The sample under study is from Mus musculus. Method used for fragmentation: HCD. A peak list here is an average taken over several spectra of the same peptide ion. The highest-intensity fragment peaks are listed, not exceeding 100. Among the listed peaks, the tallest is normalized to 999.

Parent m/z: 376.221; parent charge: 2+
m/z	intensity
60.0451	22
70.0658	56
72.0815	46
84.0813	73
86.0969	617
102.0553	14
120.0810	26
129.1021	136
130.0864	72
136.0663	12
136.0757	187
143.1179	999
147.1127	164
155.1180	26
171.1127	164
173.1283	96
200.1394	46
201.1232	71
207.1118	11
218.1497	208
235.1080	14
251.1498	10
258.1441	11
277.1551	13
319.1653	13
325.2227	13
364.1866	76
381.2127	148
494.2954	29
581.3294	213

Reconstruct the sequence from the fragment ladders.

Neutral precursor mass: 750.427 Da, from m/z 376.221 at charge 2+.

y-ion series, C-terminus onward, starting at 19.018 (water plus a proton):
y1 147.1127: +128.0949 = K
y2 218.1497: +71.0370 = A
y3 381.2127: +163.0630 = Y
y4 494.2954: +113.0827 = L/I
y5 581.3294: +87.0340 = S
Between the last y ion and the whole peptide (MH+): 170.11 = a gap (could be A + V, or G + L/I, in either order)

b series (read from the N-terminus; start 1.007, a proton):
b2 171.1127: +170.1054 = a gap (could be A + V, or G + L/I, in either order)
b3 258.1441: +87.0314 = S

These steps get as far as <gap 170.1054>SLYAK, leaving the gaps open. L stands for leucine or isoleucine, which have the same mass.

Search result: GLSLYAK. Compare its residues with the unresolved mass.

The gap of 170.1054 is GL, calculated 170.106.
Its calculated mass is 750.428 Da, and the precursor gives 750.427.

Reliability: very strong, 99%
Fragment ions:
143.12,a2
86.10,imm(L/I)
581.33,y5
218.15,y2
136.08,imm(Y)
147.11,y1
171.11,b2
381.21,y3
129.10,y1-H2O
364.19,y3-NH3
84.08,imm(K-NH3)
130.09,y1-NH3
201.12,y2-NH3
200.14,y2-H2O
494.30,y4
60.05,imm(S)
235.11,YA internal
277.16,LY internal
207.11,YA-CO internal
258.14,b3